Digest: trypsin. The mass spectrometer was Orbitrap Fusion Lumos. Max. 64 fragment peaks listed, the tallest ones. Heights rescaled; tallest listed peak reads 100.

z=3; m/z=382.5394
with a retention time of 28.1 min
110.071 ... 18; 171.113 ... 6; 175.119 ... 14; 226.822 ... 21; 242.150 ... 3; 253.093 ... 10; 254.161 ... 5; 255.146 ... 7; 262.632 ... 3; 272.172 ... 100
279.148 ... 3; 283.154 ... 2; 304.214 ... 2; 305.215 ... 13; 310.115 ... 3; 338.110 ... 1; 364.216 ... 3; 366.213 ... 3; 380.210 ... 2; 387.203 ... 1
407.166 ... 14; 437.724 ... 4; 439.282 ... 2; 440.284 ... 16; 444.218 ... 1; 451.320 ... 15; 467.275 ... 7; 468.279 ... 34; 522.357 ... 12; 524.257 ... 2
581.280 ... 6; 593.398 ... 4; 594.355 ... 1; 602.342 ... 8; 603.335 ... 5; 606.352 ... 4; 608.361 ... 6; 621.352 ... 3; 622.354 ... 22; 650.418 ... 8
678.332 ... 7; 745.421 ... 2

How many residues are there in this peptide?
The peptide has 7 residues.

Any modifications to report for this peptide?
Yes, the peptide has a TMTpro tag on the N-terminus.

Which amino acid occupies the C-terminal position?
Arginine, R.

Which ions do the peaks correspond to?
y1+ 175.119; y2+ 272.172; y3+ 387.203; y4+ 524.257; y4++ 262.632; y5+ 581.280; y6+ 678.332; b1+ 468.279; b3+ 622.354; b4++ 380.210; b5++ 437.724; y2-H2O+ 254.161; y2-NH3+ 255.146; a1+ 440.284; a3+ 594.355; int(HD) 253.093; int(GHD) 310.115; int(PGHD) 407.166; imm. H 110.071; intact tag 305.215

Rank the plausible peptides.
[TMTpro]-YPGHDPR 99%

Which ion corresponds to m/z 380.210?
For m/z 380.210, the assignment is b4++: the first 4 residues (YPGH), charge 2+.

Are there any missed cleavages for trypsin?
Zero.